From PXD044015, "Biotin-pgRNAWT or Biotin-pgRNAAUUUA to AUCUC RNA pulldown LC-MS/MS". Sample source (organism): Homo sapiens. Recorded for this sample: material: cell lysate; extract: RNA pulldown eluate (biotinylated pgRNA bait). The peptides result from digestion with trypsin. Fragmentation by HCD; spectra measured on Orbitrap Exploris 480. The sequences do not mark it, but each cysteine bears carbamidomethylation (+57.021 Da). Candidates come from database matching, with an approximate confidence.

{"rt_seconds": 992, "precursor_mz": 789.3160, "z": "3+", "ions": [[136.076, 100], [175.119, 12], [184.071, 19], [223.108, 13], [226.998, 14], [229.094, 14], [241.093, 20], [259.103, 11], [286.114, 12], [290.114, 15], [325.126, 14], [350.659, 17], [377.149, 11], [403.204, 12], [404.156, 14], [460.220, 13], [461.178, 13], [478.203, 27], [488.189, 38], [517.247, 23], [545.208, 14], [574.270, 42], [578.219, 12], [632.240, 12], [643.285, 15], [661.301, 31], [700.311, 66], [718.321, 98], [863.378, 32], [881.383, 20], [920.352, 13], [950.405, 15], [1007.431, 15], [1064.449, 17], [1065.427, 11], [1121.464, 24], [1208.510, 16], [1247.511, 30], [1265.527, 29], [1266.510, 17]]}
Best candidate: not identified